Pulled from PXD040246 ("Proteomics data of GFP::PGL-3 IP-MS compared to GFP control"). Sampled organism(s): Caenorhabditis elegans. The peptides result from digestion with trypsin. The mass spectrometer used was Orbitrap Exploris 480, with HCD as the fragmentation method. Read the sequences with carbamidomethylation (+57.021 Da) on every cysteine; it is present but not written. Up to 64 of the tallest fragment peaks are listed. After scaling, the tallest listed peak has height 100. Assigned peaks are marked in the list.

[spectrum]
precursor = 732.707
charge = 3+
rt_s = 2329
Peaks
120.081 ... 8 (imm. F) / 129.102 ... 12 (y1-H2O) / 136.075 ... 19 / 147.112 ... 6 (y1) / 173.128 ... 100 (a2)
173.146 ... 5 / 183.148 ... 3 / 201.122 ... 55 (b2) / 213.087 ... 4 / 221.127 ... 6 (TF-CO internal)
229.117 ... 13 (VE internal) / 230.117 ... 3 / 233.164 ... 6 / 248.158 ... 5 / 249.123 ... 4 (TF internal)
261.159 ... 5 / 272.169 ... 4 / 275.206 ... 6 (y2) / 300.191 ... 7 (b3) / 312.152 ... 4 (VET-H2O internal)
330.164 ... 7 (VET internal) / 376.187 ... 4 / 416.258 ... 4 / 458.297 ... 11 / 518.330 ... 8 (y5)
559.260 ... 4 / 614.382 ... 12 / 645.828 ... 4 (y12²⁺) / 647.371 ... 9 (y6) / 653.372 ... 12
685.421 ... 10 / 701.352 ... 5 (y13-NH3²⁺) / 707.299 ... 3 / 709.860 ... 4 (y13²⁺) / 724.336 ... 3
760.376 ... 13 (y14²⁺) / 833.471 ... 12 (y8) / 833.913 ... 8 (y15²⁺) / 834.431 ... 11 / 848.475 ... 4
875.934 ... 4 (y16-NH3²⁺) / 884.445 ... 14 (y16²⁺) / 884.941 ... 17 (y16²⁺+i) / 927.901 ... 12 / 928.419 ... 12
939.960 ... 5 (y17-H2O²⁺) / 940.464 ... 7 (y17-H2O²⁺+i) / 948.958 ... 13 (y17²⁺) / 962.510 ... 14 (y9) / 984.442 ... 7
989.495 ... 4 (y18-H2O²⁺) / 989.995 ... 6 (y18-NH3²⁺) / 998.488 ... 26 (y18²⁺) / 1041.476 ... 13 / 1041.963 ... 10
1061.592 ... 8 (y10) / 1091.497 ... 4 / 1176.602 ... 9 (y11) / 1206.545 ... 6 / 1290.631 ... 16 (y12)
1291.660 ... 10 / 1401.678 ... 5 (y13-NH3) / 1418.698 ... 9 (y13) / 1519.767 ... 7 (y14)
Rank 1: TVVETFTQNDVESVEGSVKK
Est. probability: 99%
Alternative assignments: n/a
Molecular formula: C94H154N24O36; Intensity explained: 69%; Backbone bonds with an ion: 15 of 19; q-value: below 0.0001; Taxon: Caenorhabditis elegans; Precursor neutral mass: 2195.099 Da; Residues the ladder does not order: T1-V2, S13-V14, G16-V18